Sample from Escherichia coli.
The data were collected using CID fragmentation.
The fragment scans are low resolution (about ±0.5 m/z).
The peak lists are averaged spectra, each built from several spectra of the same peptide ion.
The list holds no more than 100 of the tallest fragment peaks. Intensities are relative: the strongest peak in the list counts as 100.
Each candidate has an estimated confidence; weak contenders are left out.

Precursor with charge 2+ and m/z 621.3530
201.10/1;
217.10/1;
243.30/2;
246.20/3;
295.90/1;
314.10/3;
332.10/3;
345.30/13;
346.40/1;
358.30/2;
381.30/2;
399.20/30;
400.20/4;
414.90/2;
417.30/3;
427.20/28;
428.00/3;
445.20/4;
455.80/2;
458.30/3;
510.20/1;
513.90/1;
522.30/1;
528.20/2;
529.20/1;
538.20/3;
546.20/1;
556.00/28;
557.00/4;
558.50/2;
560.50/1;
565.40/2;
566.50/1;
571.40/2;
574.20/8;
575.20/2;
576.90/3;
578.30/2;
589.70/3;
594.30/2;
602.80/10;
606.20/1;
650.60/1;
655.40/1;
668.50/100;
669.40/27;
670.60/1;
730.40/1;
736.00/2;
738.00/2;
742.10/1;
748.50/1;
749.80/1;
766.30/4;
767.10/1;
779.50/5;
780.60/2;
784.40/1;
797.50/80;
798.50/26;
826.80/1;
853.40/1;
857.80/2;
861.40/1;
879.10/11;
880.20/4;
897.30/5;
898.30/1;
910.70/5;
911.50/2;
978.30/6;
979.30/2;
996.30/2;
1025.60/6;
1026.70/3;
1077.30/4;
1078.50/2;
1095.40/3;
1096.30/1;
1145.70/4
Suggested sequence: ESDIEPLIVVK
Reliability: 0.99
Close rivals: n/a
Mods: none; Monoisotopic mass: 1240.6915 Da; Explained intensity: 70%; Cleavages seen: 7 of 10; Protein: Bifunctional glutathionylspermidine synthetase/amidase (gss, P0AES0); Order taken from the database: E1-S2, P6-L7, V10-K11
Interpreted peaks:
y2	246.20
b3-H2O	314.10
b3	332.10
y3	345.30
y7²⁺	399.20
a4	417.30
b4-H2O	427.20
b4	445.20
y4	458.30
b5	574.20
b5+i	575.20
y6	668.50
y6+i	669.40
b7-H2O	766.30
y7-H2O	779.50
y7-H2O+i	780.60
y7	797.50
y7+i	798.50
b8	897.30
b8+i	898.30
y8	910.70
y9	1025.60
y9+i	1026.70